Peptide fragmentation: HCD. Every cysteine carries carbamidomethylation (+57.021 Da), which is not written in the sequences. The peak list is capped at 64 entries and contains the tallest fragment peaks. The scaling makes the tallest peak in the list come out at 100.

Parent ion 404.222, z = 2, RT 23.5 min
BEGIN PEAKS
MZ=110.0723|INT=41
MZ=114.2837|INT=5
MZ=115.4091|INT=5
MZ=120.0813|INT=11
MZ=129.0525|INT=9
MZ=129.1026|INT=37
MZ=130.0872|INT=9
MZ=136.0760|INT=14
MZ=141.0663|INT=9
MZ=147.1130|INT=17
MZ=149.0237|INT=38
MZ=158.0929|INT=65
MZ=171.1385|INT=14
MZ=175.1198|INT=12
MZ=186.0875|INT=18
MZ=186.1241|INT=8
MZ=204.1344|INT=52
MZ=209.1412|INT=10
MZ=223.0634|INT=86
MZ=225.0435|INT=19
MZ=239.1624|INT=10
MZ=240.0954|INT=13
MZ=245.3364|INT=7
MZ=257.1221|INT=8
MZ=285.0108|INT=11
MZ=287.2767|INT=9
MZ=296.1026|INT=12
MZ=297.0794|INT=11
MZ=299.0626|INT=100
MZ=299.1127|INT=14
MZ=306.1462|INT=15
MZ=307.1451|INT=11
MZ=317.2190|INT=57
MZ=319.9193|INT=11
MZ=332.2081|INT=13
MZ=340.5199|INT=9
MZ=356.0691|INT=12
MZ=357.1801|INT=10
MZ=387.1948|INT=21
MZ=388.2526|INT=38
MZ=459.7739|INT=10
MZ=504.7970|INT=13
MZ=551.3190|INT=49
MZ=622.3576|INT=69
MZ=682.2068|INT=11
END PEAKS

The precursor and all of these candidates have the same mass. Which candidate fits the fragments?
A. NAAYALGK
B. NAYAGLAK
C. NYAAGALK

A, peptide NAAYALGK. Matching b and y ions: 8 for A, 4 for B and 2 for C.

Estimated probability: 0.99
What each peak is:
129.1026 → y_1-18
130.0872 → y_1-17
136.0760 → Y immonium
147.1130 → y_1
158.0929 → a_2
186.0875 → b_2
186.1241 → y_2-18
204.1344 → y_2
240.0954 → b_3-17
257.1221 → b_3
306.1462 → int. AAY
317.2190 → y_3
388.2526 → y_4
551.3190 → y_5
622.3576 → y_6